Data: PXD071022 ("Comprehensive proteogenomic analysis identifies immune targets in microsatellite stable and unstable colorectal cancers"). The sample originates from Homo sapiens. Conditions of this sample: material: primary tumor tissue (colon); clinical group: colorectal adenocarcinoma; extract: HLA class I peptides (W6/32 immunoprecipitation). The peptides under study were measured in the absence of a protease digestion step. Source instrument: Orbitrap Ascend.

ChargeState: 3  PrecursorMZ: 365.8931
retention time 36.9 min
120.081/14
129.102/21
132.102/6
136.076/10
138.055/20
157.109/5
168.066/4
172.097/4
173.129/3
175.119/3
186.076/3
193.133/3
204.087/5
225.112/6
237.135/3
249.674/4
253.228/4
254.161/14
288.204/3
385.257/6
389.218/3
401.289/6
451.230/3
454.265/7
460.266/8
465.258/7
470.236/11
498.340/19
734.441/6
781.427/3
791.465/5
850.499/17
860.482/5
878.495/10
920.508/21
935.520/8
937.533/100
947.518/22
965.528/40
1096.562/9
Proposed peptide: RPTDKPLRL 90%
Modified residues: none; Chemical formula: C48H86N16O13; Monoisotopic mass: 1094.6560 Da; Precursor error: +1.3 ppm; Intensity explained: 15%; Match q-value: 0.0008; Neutral mass: 1094.657 Da; Order not shown by the fragments: R1-P2, T3-D4
What each peak is: y1+ at 132.10, b2-NH3+ at 237.14, y4++ at 249.67, b2+ at 254.16, y2+ at 288.20, y3+ at 401.29, b4+ at 470.24, y4+ at 498.34